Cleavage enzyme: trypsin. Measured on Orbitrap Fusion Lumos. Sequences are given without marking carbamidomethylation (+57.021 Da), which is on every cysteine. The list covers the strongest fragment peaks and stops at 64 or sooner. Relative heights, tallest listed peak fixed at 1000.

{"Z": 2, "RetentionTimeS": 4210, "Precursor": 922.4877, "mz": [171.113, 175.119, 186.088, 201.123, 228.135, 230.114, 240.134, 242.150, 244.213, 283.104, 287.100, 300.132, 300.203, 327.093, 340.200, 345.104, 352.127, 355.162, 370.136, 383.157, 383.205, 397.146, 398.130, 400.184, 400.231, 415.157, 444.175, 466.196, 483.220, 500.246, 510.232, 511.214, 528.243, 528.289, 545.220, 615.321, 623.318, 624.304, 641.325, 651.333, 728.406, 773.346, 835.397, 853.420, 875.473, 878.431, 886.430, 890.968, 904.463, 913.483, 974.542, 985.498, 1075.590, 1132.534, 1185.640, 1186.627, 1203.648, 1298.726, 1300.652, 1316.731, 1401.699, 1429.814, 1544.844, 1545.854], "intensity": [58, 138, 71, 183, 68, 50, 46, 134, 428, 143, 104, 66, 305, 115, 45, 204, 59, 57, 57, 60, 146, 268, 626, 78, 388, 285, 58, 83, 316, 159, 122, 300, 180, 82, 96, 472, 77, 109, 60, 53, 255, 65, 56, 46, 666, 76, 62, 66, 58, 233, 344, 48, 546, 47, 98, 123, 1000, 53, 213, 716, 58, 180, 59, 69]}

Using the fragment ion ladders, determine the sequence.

At charge 2+, a precursor m/z of 922.4877 gives a neutral mass of 1842.961 Da.

With water plus a proton (19.018) as the starting point, the y ladder from the C-terminus reads:
y1 175.119: +156.101 = R
y3 400.231: +225.112 = tentatively P + Q, order unknown
y4 528.289: +128.058 = Q
y5 615.321: +87.032 = S
y6 728.406: +113.085 = L/I
y7 875.473: +147.067 = F
y8 974.542: +99.069 = V
y9 1075.590: +101.048 = T
y10 1203.648: +128.058 = Q
y11 1316.731: +113.083 = L/I
y12 1429.814: +113.083 = L/I
y13 1544.844: +115.030 = D
The gap from the last y ion to the whole peptide (MH+) is 299.12, which corresponds to a gap (residues unknown)

b series | from N-terminus | start H+ (1.007):
b2 186.088: +185.081 = tentatively A + N, or G + Q, order unknown
b3 300.132: +114.044 = N
b4 415.157: +115.025 = D
b5 528.243: +113.086 = L/I
b6 641.325: +113.082 = L/I

Partial sequence: <gap 185.081>NDLLQTVFLSQ<gap 225.112>R. Leu and Ile weigh the same, so both are written L.

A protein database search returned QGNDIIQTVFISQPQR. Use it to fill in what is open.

QG accounts for the 185.081 gap (calc. 185.080).
PQ accounts for the 225.112 gap (calc. 225.111).
Its calculated mass is 1842.959 Da, and the precursor gives 1842.961.

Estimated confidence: secure
Ions assigned: 1203.648: y10 | 1316.731: y11 | 875.473: y7 | 398.130: b4-NH3 | 1075.590: y9 | 615.321: y5 | 400.231: y3 | 974.542: y8 | 511.214: b5-NH3 | 415.157: b4 | 397.146: b4-H2O | 728.406: y6 | 913.483: parent-H2O^2 | 201.123: int. TV | 1429.814: y12 | 528.243: b5 | 500.246: a5 | 383.205: y3-NH3 | 283.104: b3-NH3 | 175.119: y1 | 242.150: int. IQ | 1186.627: y10-NH3 | 510.232: b5-H2O | 624.304: b6-NH3 | 287.100: int. GND | 1185.640: y10-H2O | 528.289: y4 | 400.184: int. GNDI | 623.318: b6-H2O | 186.088: b2 | 1545.854: y13 isotope | 300.132: b3 | 641.325: b6 | 1544.844: y13 | 1298.726: y11-H2O | 230.114: int. QT